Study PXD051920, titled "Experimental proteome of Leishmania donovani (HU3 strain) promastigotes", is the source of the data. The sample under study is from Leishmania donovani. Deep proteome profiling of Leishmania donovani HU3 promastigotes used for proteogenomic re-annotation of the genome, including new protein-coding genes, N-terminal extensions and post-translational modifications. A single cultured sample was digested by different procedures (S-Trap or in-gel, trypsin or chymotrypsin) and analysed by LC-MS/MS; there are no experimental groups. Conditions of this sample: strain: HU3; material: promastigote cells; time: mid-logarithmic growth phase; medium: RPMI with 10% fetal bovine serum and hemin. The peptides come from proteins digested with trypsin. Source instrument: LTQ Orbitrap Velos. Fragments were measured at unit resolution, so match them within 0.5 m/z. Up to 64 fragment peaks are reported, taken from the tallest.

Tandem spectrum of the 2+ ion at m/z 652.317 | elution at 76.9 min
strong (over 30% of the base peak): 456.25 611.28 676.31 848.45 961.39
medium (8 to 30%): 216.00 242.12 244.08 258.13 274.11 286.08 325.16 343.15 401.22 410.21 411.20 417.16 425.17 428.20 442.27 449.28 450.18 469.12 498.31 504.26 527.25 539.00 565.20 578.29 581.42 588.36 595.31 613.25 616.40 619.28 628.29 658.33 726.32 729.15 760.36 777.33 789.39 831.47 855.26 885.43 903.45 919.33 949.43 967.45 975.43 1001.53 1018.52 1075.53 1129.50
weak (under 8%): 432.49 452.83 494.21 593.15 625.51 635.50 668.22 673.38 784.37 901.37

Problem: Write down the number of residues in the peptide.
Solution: It has 12 residues.

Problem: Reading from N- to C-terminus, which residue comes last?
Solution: Arginine (R)

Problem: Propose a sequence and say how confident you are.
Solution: DAVDNLGDTEVR
Estimated confidence: almost certain

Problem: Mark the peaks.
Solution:
y6: 676.31
b6-NH3: 611.28
y7: 789.39
y9: 1018.52
b4: 401.22
y8: 903.45
y6-H2O: 658.33
y5: 619.28
b6: 628.29
y2: 274.11
y8-H2O: 885.43
a3: 258.13
y4: 504.26
b11: 1129.50
b3: 286.08
b7-NH3: 668.22
b9: 901.37